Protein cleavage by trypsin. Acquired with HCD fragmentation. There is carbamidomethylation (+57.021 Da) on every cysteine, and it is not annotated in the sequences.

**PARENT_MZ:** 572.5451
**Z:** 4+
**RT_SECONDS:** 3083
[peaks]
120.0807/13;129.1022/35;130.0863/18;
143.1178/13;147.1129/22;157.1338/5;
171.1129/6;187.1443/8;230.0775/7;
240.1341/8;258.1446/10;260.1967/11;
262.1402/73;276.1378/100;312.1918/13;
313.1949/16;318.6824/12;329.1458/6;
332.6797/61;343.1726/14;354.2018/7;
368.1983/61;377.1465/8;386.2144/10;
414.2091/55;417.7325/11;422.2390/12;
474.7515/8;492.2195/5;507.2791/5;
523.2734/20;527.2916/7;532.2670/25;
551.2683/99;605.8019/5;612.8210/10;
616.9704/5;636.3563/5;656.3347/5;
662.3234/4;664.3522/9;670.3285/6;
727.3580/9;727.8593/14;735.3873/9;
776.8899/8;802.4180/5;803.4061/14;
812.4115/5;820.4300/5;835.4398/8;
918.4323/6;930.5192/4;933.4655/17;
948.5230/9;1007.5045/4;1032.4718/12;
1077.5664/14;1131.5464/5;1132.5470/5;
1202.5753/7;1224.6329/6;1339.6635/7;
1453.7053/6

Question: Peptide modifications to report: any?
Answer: Nope.

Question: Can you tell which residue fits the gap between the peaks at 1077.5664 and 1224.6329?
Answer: The match is phenylalanine (F): gap 147.0665, residue mass 147.0684.

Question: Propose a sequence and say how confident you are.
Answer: RGEAHLAVNDFELARADFQK (99%)

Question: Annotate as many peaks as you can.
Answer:
276.1378 b5++
551.2683 b5+
332.6797 b6++
368.1983 b7++
414.2091 b4+
129.1022 y1-H2O+
532.2670 b10++
147.1129 y1+
523.2734 a5+
130.0863 y1-NH3+
933.4655 b17++
343.1726 b3+
727.8593 y12++ iso1
803.4061 y14-H2O++
1077.5664 y9+
120.0807 imm. F
143.1178 internal-AV-CO
422.2390 y3+
417.7325 b8++
612.8210 y10++
258.1446 y2-NH3+
386.2144 a4+
664.3522 b6+
735.3873 b7+
948.5230 y8+
727.3580 y12++
835.4398 y7+
474.7515 b9++
377.1465 internal-NDF
776.8899 y13++
230.0775 internal-ND
1224.6329 y10+
329.1458 internal-VND
670.3285 b12++
171.1129 internal-AV
1453.7053 y12+
636.3563 a6+
812.4115 y14++
605.8019 b11++
930.5192 y8-H2O+

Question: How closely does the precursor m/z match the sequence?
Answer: The theoretical value, m/z 572.5449, yields a relative error of +0.3 ppm.

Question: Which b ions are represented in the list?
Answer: b3, b4, b5, b6, b7, b8, b9, b10, b11, b12 and b17.